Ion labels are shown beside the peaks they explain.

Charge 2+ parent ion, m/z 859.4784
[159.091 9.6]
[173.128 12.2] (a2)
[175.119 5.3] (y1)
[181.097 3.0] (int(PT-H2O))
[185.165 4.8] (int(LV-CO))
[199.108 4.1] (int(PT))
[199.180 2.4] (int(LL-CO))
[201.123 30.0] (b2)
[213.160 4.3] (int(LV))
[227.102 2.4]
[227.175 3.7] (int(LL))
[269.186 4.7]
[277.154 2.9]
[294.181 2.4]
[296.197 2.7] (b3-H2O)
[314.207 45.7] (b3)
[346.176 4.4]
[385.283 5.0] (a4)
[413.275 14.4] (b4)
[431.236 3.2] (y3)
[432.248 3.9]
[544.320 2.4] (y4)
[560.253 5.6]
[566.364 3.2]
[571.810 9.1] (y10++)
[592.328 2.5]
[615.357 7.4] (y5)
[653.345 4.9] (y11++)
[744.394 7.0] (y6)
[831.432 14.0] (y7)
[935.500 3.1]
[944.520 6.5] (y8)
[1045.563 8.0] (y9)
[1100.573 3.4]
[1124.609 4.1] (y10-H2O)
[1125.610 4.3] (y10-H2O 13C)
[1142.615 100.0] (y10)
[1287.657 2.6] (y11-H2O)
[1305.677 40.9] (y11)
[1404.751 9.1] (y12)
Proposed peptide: SLLVYPTLSEALQQR (high, 99%)
Modified residues: none
Monoisotopic mass: 1716.9410 Da
Error: +0.7 ppm
Matched intensity: 88%
Cleavages seen: 12 of 14
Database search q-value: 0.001
Cleavage: one end was not made by the enzyme

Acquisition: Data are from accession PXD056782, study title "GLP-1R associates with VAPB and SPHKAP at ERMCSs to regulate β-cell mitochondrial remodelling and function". Organism: Rattus norvegicus. For digestion, trypsin was used. Fragmentation was carried out by HCD, with Q Exactive as the instrument.